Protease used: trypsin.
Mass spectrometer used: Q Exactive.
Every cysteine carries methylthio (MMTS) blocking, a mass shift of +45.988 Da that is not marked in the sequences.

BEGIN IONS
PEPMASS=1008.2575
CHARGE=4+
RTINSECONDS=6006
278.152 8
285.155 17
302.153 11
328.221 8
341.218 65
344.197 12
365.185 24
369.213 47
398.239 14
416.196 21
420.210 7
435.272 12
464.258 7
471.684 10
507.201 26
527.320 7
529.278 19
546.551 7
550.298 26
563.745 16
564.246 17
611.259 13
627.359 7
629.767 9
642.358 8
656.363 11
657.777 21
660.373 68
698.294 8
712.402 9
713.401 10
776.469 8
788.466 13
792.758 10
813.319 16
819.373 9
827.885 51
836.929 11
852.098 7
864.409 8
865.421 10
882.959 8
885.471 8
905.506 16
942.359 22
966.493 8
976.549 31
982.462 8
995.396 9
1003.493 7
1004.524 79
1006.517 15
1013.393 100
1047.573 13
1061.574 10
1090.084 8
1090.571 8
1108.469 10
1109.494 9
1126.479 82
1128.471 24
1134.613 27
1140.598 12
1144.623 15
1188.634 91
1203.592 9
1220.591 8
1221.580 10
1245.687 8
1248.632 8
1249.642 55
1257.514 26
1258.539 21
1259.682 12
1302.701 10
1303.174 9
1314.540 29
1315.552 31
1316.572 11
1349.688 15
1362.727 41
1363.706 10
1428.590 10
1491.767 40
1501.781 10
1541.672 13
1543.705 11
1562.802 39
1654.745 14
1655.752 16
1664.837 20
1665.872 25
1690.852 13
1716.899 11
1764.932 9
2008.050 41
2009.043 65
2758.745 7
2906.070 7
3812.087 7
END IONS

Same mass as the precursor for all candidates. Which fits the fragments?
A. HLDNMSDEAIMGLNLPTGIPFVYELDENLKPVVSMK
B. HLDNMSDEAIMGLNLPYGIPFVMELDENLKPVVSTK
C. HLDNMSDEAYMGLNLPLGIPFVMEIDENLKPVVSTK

Select A (HLDNMSDEAIMGLNLPTGIPFVYELDENLKPVVSMK). How many b and y ions match? 29 for A, 18 for B and 8 for C.

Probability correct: 99%
Annotation: 278.152 is y2; 285.155 is internal GLN; 302.153 is internal IMG; 341.218 is internal LNL; 344.197 is internal PFV; 365.185 is y3; 369.213 is internal LPTG; 398.239 is internal GLNL; 416.196 is internal MGLN; 464.258 is y4; 471.684 is b8(2+); 507.201 is b9(2+); 563.745 is b10(2+); 564.246 is b10(2+) iso1; 611.259 is b5; 642.358 is y6-H2O; 657.777 is b12(2+); 660.373 is y6; 698.294 is b6; 788.466 is y7; 792.758 is y21(3+); 813.319 is b7; 819.373 is b15-NH3(2+); 827.885 is b15(2+); 942.359 is b8; 995.396 is b9-H2O; 1004.524 is y17(2+); 1013.393 is b9; 1108.469 is b10-H2O; 1126.479 is b10; 1140.598 is y31(3+); 1144.623 is y10; 1188.634 is y21(2+); 1257.514 is b11; 1259.682 is y11; 1314.540 is b12; 1315.552 is b12 iso1; 1501.781 is y13; 1541.672 is b14; 1654.745 is b15; 1655.752 is b15 iso1; 1664.837 is y14; 2008.050 is y17; 2009.043 is y17 iso1